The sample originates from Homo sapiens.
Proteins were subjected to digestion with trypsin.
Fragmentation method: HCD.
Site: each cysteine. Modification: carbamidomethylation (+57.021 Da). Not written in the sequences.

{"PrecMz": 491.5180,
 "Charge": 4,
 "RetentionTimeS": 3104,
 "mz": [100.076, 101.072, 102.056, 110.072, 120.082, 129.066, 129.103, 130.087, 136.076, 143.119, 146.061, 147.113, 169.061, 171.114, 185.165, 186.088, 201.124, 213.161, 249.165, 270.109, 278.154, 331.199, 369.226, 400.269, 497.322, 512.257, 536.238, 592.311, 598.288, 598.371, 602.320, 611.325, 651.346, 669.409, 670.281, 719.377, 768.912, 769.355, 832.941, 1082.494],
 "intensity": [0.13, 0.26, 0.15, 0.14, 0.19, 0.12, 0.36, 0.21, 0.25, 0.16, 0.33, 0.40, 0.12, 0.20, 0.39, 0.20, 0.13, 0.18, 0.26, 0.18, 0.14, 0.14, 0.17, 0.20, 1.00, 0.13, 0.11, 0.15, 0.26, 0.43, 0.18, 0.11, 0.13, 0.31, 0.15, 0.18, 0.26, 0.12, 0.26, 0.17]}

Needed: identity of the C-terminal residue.
K, lysine.

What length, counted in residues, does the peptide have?
18 residues.

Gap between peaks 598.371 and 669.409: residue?
The two peaks differ by 71.038; this matches alanine (A), residue mass 71.037.

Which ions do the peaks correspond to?
immonium Q 101.072 | immonium E 102.056 | y1-H2O 129.103 | y1-NH3 130.087 | a2 143.119 | y1 147.113 | b2 171.114 | internal GQ 186.088 | y4²⁺ 249.165 | internal PGD 270.109 | y3 400.269 | y4 497.322 | b11²⁺ 598.288 | y5 598.371 | y6 669.409 | y13²⁺ 719.377 | y14²⁺ 768.912 | y15²⁺ 832.941

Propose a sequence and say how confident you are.
IGQQVDREPGDVATPPRK 99%

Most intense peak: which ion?
m/z 497.322 is identified as y4, representing the last 4 residues (PPRK), charge 1+.

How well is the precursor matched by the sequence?
Error in ppm: +7.4 (calculated m/z 491.5143).